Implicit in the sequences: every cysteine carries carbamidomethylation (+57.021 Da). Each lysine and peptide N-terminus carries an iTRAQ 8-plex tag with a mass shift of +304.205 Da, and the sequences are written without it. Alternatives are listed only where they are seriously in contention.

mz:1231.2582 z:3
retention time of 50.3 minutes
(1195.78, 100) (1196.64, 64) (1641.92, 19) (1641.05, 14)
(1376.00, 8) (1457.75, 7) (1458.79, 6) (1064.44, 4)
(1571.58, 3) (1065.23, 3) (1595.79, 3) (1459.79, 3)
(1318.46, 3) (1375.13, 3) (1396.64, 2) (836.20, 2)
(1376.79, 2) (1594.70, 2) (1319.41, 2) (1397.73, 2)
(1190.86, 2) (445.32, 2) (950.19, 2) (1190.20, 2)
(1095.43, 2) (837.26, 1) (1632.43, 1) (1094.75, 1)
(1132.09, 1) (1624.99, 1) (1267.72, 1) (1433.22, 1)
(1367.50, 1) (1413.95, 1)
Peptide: MSAQENVPVM[Dioxidation]NGVAGADSEDYNPWADRK, probability 0.20; alternatively TGSLGSSNGDSGTEREVSDSQAGQNTKEER, probability 0.10; alternatively MSAQENVPVMNGVAGADSEDYNPW[Dioxidation]ADRK, probability 0.05; alternatively M[Dioxidation]SAQENVPVMNGVAGADSEDYNPWADRK, probability 0.05
Measured neutral mass: 3690.753 Da
Ion assignments for the first candidate: b7 1064.44, b12 1594.70

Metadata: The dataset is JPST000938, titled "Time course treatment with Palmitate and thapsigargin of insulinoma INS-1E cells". The sample was prepared from Rattus rattus. Conditions of this sample: material: INS-1E insulinoma cells; strain: INS-1E. The proteins were cleaved with trypsin. How were the spectra acquired? On LTQ Orbitrap Velos, using CID. Fragments were measured at unit resolution, so match them within 0.5 m/z.